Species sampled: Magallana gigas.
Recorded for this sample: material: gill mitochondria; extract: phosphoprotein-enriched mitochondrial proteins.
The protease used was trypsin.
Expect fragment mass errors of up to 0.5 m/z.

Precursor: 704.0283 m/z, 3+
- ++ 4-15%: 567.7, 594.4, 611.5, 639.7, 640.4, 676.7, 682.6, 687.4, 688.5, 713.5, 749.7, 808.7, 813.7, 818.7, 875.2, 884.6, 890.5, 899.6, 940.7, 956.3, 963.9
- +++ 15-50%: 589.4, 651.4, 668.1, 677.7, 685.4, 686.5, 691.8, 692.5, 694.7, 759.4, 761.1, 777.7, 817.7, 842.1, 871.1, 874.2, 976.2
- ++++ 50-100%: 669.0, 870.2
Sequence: QALDEGAFGSPWIVAHINGK (0.90)
Modifications: none; Elemental formula: C96H144N26O28; Calculated monoisotopic mass: 2109.0643 Da; Error: -0.6 ppm; Share of listed intensity explained: 13%; Backbone bonds with an ion: 6 of 19; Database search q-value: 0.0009; Stretches of unproven order: Q1-A2, G6-A7, F8-G9, S10-K20
What each peak is: [(611.5, "y11^2"), (713.5, "y13^2"), (777.7, "y15^2"), (842.1, "y16^2"), (899.6, "y17^2"), (956.3, "y18^2"), (685.4, "b7")]